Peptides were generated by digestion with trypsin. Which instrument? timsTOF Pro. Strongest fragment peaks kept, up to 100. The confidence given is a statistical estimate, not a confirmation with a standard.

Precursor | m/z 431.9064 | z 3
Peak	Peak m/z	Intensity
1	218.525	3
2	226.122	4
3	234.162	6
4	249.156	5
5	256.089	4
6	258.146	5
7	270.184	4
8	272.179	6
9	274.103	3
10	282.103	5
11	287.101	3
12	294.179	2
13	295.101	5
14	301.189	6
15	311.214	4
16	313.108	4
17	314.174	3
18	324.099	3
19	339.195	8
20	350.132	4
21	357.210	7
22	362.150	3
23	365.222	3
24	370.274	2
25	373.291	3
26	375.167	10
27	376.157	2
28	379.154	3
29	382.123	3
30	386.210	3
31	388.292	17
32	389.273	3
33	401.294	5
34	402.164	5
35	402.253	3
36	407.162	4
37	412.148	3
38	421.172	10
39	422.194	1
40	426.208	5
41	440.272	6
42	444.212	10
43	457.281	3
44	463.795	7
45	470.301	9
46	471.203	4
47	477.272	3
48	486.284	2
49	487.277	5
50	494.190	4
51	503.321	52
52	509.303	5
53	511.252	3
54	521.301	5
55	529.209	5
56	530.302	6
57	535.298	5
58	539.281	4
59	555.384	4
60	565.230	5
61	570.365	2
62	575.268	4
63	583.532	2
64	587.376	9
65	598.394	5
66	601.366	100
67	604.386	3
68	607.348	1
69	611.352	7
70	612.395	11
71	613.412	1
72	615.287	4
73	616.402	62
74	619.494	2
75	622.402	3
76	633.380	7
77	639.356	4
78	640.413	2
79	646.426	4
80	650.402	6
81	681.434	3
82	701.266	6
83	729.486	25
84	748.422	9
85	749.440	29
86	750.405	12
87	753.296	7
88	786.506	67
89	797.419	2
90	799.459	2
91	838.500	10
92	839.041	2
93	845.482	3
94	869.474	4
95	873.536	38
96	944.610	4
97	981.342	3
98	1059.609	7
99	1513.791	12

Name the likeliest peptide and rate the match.
YADASGLLDKLK
Confidence in the match: confident

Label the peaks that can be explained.
int SGL (258.146) | int DAS (274.103) | b3 (350.132) | int LDK (357.210) | y3 (388.292) | b4 (421.172) | y9-18^2 (463.795) | y4-17 (486.284) | y4 (503.321) | y10-18^2 (521.301) | y10^2 (530.302) | b6 (565.230) | y5-18 (598.394) | y5 (616.402) | y6 (729.486) | y7 (786.506) | y8 (873.536) | y10 (1059.609)

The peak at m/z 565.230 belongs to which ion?
m/z 565.230 is assigned as b6, that is, the first 6 residues (YADASG), charge 1+.